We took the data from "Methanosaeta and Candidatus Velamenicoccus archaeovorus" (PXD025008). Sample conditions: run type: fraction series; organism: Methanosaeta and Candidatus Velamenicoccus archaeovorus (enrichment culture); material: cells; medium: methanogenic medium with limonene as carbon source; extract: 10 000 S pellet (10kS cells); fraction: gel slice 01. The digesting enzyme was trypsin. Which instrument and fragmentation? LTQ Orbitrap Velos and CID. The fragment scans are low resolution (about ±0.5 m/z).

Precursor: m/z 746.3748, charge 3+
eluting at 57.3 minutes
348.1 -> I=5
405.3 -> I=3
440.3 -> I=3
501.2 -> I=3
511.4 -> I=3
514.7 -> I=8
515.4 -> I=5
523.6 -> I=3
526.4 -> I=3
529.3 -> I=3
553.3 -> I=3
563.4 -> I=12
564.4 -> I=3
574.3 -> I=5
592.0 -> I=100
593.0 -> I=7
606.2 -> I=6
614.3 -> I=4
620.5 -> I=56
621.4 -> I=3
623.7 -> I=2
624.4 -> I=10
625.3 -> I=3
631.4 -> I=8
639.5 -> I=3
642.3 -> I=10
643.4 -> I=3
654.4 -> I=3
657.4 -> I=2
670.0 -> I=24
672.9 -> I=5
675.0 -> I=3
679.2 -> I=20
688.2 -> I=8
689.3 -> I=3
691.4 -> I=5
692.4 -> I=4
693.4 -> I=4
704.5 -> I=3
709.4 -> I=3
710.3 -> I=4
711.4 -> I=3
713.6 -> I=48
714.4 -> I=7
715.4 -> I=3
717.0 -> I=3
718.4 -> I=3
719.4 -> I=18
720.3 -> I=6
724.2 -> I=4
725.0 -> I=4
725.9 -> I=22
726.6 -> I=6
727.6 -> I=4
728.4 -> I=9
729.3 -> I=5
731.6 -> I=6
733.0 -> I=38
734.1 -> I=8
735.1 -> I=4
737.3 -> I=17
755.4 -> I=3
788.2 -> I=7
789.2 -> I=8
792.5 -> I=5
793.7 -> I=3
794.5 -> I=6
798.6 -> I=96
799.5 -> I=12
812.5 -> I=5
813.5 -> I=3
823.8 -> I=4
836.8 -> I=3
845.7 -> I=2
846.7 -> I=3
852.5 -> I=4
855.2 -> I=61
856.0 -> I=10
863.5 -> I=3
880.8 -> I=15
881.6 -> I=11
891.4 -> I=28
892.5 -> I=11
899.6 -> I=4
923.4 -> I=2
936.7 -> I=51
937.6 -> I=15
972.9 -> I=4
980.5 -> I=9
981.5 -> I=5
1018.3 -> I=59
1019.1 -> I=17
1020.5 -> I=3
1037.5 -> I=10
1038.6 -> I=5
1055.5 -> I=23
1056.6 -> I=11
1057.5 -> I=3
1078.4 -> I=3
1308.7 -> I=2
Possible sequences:
1) TTYYLLGSVGGPHPYPEMVR | 0.98
Modified residues: none
Chemical formula: C103H153N25O29S
Explained intensity: 67%
Bonds covered: 14 of 19
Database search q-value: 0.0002
Order not fixed by the main ion series: P14-Y15, P16-E17, M18-R20
Fragment assignments: 405.3 = y3; 631.4 = y5; 891.4 = y7; 514.7 = y8 2+; 563.4 = y9 2+; 592.0 = y10 2+; 620.5 = y11 2+; 670.0 = y12 2+; 713.6 = y13 2+; 798.6 = y15 2+; 855.2 = y16 2+; 936.7 = y17 2+; 1018.3 = y18 2+; 679.2 = y18 3+; 529.3 = b4; 642.3 = b5; 755.4 = b6; 812.5 = b7; 899.6 = b8; 1055.5 = b10; 733.0 = y14-H2O 2+; 624.4 = b5-H2O; 737.3 = b6-H2O; 980.5 = b9-H2O; 1037.5 = b10-H2O; 625.3 = b5-H2O 13C; 643.4 = b5 13C; 813.5 = b7 13C; 892.5 = y7 13C; 981.5 = b9-H2O 13C; 1038.6 = b10-H2O 13C; 1056.6 = b10 13C